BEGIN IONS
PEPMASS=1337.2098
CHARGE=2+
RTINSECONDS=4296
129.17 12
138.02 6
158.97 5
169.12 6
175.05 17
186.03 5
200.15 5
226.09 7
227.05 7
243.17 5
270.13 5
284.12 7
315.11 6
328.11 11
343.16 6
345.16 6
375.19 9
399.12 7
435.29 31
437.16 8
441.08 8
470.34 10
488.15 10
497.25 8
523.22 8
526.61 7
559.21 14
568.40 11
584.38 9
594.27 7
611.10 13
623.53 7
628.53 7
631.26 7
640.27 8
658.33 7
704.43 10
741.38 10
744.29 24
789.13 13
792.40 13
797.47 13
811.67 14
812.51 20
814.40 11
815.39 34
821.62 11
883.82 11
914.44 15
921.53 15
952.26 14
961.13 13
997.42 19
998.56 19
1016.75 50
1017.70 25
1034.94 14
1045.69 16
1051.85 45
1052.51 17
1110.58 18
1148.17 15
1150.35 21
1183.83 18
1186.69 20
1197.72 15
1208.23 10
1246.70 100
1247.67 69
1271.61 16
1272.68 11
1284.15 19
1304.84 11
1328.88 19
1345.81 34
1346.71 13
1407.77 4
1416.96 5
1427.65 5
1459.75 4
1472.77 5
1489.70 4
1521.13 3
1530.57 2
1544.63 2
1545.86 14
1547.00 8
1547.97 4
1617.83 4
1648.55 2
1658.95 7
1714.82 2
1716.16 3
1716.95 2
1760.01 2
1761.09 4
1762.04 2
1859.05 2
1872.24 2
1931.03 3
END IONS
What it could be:
- ASTDIAGQAVTISLVPVEEQTKPYR	0.99
Chemical formula: C117H193N31O40
Mass error: +1.1 ppm
Intensity explained: 42%
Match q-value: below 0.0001
From protein: Inactive tyrosine-protein kinase PEAK1 (Peak1, Q69Z38)
Location: 440-464
Assignments: 175.05 = y1 | 243.17 = b3-NH3 | 375.19 = b4 | 435.29 = y3 | 470.34 = b5-H2O | 488.15 = b5 | 559.21 = b6 | 744.29 = b8 | 792.40 = y6 | 797.47 = b9-H2O | 815.39 = b9 | 914.44 = b10 | 921.53 = y7 | 997.42 = b11-H2O | 1110.58 = b12-H2O | 1150.35 = y21++ | 1197.72 = b13-H2O | 1246.70 = y10 | 1247.67 = y10 13C | 1345.81 = y11 | 1346.71 = y11 13C | 1545.86 = y13 | 1547.00 = y13 13C | 1658.95 = y14 | 1760.01 = y15 | 1859.05 = y16

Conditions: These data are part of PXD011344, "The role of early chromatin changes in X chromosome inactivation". The sample derives from Mus musculus. The digesting enzyme was trypsin. The peptide ions were fragmented by HCD; the mass spectrometer was Orbitrap Fusion. MS2 resolution: low (0.5 m/z tolerance).